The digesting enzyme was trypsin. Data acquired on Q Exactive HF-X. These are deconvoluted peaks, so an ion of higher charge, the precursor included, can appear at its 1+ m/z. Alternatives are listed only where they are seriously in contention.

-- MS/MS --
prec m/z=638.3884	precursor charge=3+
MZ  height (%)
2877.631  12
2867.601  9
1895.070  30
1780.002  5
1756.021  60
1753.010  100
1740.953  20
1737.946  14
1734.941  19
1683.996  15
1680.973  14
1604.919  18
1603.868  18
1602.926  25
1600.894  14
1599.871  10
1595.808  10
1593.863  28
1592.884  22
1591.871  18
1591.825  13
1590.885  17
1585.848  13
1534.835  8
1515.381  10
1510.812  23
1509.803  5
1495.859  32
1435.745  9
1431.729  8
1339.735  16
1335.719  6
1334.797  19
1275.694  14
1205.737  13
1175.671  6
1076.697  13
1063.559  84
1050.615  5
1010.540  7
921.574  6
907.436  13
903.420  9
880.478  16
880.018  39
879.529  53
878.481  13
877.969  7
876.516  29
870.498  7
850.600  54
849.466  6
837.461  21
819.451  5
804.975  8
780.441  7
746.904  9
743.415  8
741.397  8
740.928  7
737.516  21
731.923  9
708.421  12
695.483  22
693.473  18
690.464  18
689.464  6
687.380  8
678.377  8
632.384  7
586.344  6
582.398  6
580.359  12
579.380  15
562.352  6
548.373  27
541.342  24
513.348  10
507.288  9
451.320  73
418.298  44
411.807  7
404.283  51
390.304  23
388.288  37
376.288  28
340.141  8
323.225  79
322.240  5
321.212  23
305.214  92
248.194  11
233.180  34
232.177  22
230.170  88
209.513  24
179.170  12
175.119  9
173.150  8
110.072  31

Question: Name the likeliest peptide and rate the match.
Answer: [+304.2071]-IK[+304.2071]PEEEQK[+304.2071] (confidence 99%)

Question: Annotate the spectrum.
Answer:
y1	451.320
y2	579.380
y3	708.421
y4	837.461
y6	1063.559
y7	1495.859
b1	418.298
b2	850.600
b4	1076.697
b5	1205.737
b7^2	731.923
y2-NH3	562.352
y4-H2O	819.451
a1	390.304
p-H2O^3	632.384
cleaved tag	305.214

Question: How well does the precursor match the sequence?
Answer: The calculated m/z equals 638.3890; accordingly, the error equals -0.9 ppm.

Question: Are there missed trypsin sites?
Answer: The peptide contains none.

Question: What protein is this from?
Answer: Regulator of nonsense transcripts 2 (UPF2, A0A9F2R8Y0), residues 80 to 87.

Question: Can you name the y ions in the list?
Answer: y1, y2, y3, y4, y6 and y7.